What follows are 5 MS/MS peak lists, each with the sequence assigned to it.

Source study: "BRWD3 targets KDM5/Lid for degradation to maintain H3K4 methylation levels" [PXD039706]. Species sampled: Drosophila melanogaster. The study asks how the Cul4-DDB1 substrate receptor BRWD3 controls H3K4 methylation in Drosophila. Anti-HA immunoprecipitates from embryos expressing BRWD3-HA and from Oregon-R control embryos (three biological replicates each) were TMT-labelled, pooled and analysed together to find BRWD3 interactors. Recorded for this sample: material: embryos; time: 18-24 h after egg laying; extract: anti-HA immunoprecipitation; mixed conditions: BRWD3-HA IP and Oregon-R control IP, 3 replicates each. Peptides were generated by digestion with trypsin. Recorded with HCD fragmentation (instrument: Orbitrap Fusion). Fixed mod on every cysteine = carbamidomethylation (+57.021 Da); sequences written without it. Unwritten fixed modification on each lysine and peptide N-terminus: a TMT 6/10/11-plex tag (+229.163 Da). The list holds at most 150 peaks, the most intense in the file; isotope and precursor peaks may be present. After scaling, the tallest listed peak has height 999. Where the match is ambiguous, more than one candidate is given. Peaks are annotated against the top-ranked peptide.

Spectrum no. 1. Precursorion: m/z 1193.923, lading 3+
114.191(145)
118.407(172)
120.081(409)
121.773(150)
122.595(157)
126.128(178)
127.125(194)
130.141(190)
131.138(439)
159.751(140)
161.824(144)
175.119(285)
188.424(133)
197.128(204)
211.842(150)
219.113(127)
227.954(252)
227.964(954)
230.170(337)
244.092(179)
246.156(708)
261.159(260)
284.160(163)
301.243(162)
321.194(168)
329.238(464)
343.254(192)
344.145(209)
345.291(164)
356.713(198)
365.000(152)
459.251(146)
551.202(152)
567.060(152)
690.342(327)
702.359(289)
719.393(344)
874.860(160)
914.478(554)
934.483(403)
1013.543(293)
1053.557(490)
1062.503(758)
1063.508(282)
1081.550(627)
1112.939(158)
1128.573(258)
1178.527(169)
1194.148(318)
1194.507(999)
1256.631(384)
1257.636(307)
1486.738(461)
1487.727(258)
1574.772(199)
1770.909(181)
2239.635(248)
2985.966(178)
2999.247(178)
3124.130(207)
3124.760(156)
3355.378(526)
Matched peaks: 1062.503 = y10, 246.156 = y2, 914.478 = b7, 329.238 = b1, 1486.738 = y14, 131.138 = reporter ion, 120.081 = immonium F, 1256.631 = b10, 230.170 = whole tag, 690.342 = y6, 1257.636 = b10 13C, 1013.543 = b8, 175.119 = y1, 1063.508 = y10 13C, 1128.573 = b9, 344.145 = internal LDD, 127.125 = reporter ion, 130.141 = reporter ion, 126.128 = reporter ion, 284.160 = internal SPV, 301.243 = a1
Matches:
* VPSQASDVDQFLDDLFSPVLDGSLDELSDAR (high)
Chemical formula: C153[13C]4H244N37[15N]O57
Cleavages seen: 10 of 30
Residues whose order the peaks leave open: P2-D7, F11-S17, P18-D21, G22-D25, E26-D29

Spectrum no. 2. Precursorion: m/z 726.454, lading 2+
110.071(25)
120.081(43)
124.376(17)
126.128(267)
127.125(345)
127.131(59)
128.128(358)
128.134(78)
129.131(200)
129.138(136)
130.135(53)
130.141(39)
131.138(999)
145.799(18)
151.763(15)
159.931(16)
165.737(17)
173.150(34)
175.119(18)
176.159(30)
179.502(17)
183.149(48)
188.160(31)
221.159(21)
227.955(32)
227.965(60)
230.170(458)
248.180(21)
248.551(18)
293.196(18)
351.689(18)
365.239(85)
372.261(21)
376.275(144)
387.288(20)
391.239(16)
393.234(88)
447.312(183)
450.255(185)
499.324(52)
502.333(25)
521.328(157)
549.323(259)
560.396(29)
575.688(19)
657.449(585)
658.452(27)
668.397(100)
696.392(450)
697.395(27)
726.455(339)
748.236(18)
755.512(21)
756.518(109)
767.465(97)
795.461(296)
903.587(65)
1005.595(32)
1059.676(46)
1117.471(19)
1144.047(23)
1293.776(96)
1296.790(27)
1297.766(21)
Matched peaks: 131.138 = reporter ion, 657.449 = y4, 230.170 = whole tag, 696.392 = b4, 128.128 = reporter ion, 127.125 = reporter ion, 726.455 = precursor++, 795.461 = b5, 126.128 = reporter ion, 549.323 = b3, 129.131 = reporter ion, 450.255 = b2, 447.312 = y2, 521.328 = a3, 376.275 = y1, 129.138 = reporter ion, 756.518 = y5, 668.397 = a4, 767.465 = a5, 393.234 = b1, 365.239 = a1, 128.134 = reporter ion, 903.587 = y6, 127.131 = reporter ion, 130.135 = reporter ion, 1059.676 = y8, 120.081 = immonium F, 130.141 = reporter ion, 1005.595 = b7, 560.396 = y3, 658.452 = y4 13C, 697.395 = b4 13C
Matches:
* YGVFVPIAK (very high)
Chemical formula: C66[13C]8H116N12[15N]2O15
Cleavages seen: 8 of 8
Residues whose order the peaks leave open: none

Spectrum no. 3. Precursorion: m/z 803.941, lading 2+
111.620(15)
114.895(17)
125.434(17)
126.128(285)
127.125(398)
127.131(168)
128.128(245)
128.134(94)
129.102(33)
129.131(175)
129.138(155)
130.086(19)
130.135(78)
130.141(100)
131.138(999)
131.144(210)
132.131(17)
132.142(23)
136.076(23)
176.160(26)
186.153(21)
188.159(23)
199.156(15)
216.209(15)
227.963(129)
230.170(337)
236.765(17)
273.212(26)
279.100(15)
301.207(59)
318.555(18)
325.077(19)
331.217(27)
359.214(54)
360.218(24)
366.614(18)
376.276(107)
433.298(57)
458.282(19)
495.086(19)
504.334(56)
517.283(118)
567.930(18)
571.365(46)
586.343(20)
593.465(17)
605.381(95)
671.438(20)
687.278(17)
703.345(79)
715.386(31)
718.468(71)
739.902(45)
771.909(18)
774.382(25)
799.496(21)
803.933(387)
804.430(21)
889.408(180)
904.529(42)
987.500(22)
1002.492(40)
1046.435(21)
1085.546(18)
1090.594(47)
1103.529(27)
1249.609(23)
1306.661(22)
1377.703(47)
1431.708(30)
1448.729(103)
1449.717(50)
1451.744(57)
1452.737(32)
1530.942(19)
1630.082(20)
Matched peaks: 131.138 = reporter ion, 127.125 = reporter ion, 803.933 = precursor++, 230.170 = whole tag, 126.128 = reporter ion, 128.128 = reporter ion, 131.144 = reporter ion, 889.408 = b7, 129.131 = reporter ion, 127.131 = reporter ion, 129.138 = reporter ion, 517.283 = b3, 376.276 = y1, 130.141 = reporter ion, 605.381 = y3, 128.134 = reporter ion, 703.345 = b5, 130.135 = reporter ion, 718.468 = y4, 301.207 = b1, 504.334 = y2, 1090.594 = y8, 904.529 = y6, 1002.492 = b8, 273.212 = a1, 774.382 = b6, 132.142 = reporter ion 13C, 1306.661 = y10, 804.430 = precursor++ 13C
Matches:
* ATDADADITQK (very high)
Chemical formula: C62[13C]8H117N15[15N]2O25
Cleavages seen: 8 of 10
Residues whose order the peaks leave open: T2-D3, A4-D5

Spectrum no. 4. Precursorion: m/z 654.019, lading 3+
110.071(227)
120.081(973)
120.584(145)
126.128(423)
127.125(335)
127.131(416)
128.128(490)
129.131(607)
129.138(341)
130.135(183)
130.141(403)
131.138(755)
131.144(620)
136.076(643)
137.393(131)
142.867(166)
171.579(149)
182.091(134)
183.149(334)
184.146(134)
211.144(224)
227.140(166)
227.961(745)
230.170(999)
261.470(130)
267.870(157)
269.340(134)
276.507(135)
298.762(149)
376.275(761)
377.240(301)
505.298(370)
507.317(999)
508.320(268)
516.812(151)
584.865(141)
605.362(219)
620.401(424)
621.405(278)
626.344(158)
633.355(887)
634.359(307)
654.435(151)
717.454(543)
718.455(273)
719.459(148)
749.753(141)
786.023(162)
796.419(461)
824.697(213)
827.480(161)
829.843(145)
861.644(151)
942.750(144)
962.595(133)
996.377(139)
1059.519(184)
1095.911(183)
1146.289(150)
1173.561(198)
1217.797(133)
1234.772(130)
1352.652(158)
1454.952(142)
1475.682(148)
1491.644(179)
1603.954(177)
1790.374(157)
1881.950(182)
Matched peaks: 507.317 = y2, 230.170 = whole tag, 120.081 = immonium F, 633.355 = b3, 376.275 = y1, 131.138 = reporter ion, 136.076 = immonium Y, 131.144 = reporter ion, 129.131 = reporter ion, 717.454 = y4, 128.128 = reporter ion, 796.419 = b4, 620.401 = y3, 126.128 = reporter ion, 127.131 = reporter ion, 130.141 = reporter ion, 505.298 = b2, 129.138 = reporter ion, 127.125 = reporter ion, 183.149 = internal PL-CO, 634.359 = b3 13C, 377.240 = b1, 621.405 = y3 13C, 718.455 = y4 13C, 508.320 = y2 13C, 211.144 = internal PL, 605.362 = a3, 130.135 = reporter ion, 719.459 = y4 13C2
Matches:
* FQQYFDNAPLMK (very high)
Chemical formula: C86[13C]8H140N18[15N]2O23S
Cleavages seen: 8 of 11
Residues whose order the peaks leave open: F5-A8

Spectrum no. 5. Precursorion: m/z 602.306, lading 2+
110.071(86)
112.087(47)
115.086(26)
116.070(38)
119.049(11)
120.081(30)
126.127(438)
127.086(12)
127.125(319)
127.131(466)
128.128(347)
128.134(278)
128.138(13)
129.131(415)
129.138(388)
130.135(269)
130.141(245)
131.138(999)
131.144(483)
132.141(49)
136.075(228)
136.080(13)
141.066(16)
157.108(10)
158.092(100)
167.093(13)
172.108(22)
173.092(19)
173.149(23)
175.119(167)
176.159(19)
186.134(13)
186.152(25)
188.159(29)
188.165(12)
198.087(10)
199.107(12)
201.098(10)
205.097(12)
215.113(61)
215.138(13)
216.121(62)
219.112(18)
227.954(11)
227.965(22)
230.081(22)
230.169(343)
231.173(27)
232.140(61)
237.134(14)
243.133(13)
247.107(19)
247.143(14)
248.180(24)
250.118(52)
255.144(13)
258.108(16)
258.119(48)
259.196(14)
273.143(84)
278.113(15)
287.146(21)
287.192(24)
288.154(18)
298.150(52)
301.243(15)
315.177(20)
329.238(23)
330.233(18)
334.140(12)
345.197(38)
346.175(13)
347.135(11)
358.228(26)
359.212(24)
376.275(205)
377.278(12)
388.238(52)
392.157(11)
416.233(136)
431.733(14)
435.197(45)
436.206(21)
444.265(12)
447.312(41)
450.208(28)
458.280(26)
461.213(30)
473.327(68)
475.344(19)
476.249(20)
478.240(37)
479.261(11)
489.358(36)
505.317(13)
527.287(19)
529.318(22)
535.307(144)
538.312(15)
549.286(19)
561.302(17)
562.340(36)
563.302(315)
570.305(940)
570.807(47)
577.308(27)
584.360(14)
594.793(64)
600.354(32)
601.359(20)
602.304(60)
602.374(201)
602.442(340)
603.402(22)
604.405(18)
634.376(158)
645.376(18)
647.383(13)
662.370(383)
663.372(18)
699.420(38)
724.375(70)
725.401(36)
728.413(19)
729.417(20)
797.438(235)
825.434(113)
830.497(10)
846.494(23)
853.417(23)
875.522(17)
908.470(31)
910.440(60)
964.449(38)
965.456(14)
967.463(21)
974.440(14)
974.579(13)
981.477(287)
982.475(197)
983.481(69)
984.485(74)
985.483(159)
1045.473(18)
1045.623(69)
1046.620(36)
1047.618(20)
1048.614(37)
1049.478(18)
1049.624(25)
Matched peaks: 131.138 = reporter ion, 570.305 = precursor-CH4SO++, 131.144 = reporter ion, 127.131 = reporter ion, 126.127 = reporter ion, 129.131 = reporter ion, 129.138 = reporter ion, 662.370 = b4, 128.128 = reporter ion, 230.169 = whole tag, 127.125 = reporter ion, 563.302 = b3, 128.134 = reporter ion, 130.135 = reporter ion, 130.141 = reporter ion, 797.438 = a5, 136.075 = immonium Y, 175.119 = y1, 634.376 = a4, 535.307 = a3, 416.233 = b2, 825.434 = b5, 158.092 = y1-NH3, 724.375 = y6-CH4SO, 215.113 = y2-NH3, 232.140 = y2, 602.304 = precursor++, 388.238 = a2, 132.141 = reporter ion 13C, 570.807 = precursor-CH4SO++ 13C, 112.087 = immonium R-NH3, 478.240 = y4-CH4SO, 908.470 = b6-CH4SO, 120.081 = immonium F, 450.208 = y7-H2O++, 577.308 = y5-CH4SO, 231.173 = whole tag 13C, 287.192 = b1, 853.417 = y7-CH4SO, 315.177 = y3-CH4SO, 663.372 = b4 13C, 259.196 = a1, 128.138 = reporter ion, 157.108 = y1-H2O
Matches:
* GEFVYM[Oxidation]GR (very high)
Chemical formula: C51[13C]4H83N12[15N]O15S
Cleavages seen: 7 of 7
Residues whose order the peaks leave open: none